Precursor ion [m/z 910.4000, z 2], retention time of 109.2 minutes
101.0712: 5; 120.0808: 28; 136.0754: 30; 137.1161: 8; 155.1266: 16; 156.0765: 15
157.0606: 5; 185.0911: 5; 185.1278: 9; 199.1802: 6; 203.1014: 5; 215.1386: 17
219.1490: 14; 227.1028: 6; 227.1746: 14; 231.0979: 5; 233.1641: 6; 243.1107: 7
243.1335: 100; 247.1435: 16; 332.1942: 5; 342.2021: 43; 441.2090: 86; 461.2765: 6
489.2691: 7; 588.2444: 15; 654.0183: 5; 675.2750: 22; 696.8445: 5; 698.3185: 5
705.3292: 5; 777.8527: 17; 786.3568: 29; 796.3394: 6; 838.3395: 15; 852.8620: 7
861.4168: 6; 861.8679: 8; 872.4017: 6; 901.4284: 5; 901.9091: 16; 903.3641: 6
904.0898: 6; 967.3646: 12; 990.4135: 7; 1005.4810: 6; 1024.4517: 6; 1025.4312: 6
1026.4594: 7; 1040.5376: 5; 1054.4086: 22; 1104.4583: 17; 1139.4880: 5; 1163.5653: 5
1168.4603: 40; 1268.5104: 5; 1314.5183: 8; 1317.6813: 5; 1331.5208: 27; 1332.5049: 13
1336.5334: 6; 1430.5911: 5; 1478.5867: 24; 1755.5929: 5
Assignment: LEVFYNSEYSM[+15.9949]PSTH
Conf.: 0.99
Mods: oxidation on M11; Molecular formula: C81H114N18O28S; Mass error: +4.6 ppm; Explained intensity: 63%; Bonds covered: 10 of 14; Taxon: Homo sapiens; Measured neutral mass: 1818.785 Da; Residues the ladder does not order: L1-E2, S7-E8, P12-T14
Ion assignments: 156.0765 -> y1 | 441.2090 -> y4 | 588.2444 -> y5 | 675.2750 -> y6 | 838.3395 -> y7 | 1054.4086 -> y9 | 1168.4603 -> y10 | 1331.5208 -> y11 | 1478.5867 -> y12 | 243.1335 -> b2 | 342.2021 -> b3 | 489.2691 -> b4 | 990.4135 -> y9-CH4SO | 1104.4583 -> y10-CH4SO | 215.1386 -> a2 | 461.2765 -> a4 | 185.0911 -> int PS | 219.1490 -> int VF-CO | 247.1435 -> int VF | 120.0808 -> imm F | 136.0754 -> imm Y

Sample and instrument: Biological source: Homo sapiens. MS/MS fragmentation: HCD.